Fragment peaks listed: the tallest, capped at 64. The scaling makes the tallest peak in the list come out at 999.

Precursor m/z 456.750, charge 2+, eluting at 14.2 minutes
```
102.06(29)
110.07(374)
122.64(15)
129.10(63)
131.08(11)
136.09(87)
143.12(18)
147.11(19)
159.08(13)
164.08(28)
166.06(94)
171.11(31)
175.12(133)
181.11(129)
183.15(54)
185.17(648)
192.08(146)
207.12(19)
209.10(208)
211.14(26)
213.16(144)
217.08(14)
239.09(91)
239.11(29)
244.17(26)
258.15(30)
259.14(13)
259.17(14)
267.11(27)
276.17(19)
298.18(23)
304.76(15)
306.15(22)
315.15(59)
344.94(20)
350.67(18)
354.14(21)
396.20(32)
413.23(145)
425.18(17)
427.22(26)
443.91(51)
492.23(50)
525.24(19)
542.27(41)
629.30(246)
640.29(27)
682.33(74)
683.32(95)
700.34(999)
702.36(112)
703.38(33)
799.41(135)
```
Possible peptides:
* LVASEHTR	99%
PTMs: none
Bond coverage: 7 of 7
Neutral mass: 911.485 Da
Residues whose order the peaks leave open: none
Matched peaks: 102.06: immonium E | 110.07: immonium H | 131.08: internal-AS-CO | 143.12: internal-VA-CO | 159.08: internal-AS | 171.11: internal-VA | 175.12: y1 | 185.17: a2 | 213.16: b2 | 217.08: internal-SE | 239.11: internal-HT | 258.15: internal-VAS | 259.14: y2-NH3 | 267.11: internal-EH | 276.17: y2 | 306.15: y5-H2O++ | 315.15: y5++ | 350.67: y6++ | 354.14: internal-SEH | 396.20: y3-NH3 | 413.23: y3 | 425.18: internal-ASEH | 525.24: y4-NH3 | 542.27: y4 | 629.30: y5 | 682.33: y6-H2O | 683.32: y6-NH3 | 700.34: y6 | 799.41: y7

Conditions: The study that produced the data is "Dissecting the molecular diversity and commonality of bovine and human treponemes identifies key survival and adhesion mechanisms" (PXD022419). Digestion: trypsin. These spectra were measured on Q Exactive.